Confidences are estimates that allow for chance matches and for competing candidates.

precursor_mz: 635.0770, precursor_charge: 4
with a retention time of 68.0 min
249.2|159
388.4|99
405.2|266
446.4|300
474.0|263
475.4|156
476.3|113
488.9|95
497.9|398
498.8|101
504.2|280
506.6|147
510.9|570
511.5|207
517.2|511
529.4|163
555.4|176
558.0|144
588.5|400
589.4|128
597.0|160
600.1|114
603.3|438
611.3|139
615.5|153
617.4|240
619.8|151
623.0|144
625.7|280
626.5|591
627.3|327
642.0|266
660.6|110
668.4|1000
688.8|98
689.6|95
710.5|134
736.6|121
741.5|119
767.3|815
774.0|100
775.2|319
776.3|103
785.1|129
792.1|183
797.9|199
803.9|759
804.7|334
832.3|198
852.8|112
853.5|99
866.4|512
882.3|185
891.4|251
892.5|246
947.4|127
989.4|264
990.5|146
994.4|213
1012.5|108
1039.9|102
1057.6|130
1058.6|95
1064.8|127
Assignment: KGPESFEVDEHPKPQTTLEGLAK [0.99]
Modified residues: none
Error: -0.8 ppm
Backbone bonds with an ion: 9 of 22
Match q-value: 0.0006
Matched peaks:
517.2  y5
529.4  y10++
588.5  y16+++
603.3  b16+++
642.0  y12++
710.5  y13++
775.2  y14++ or b7
803.9  y22+++
832.3  y8 or y15++
853.5  b15++
882.3  y16++
989.4  b9
990.5  b9 isotope
1057.6  y10
1058.6  y10 isotope

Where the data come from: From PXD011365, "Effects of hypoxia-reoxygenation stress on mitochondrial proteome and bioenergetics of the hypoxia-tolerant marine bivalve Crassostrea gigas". The origin of the sample is Magallana gigas. Sample details: material: gill mitochondria; extract: phosphoprotein-enriched mitochondrial proteins. Peptides were generated by digestion with trypsin. Acquired with CID fragmentation. Low-resolution MS/MS; allow 0.5 m/z on fragment masses.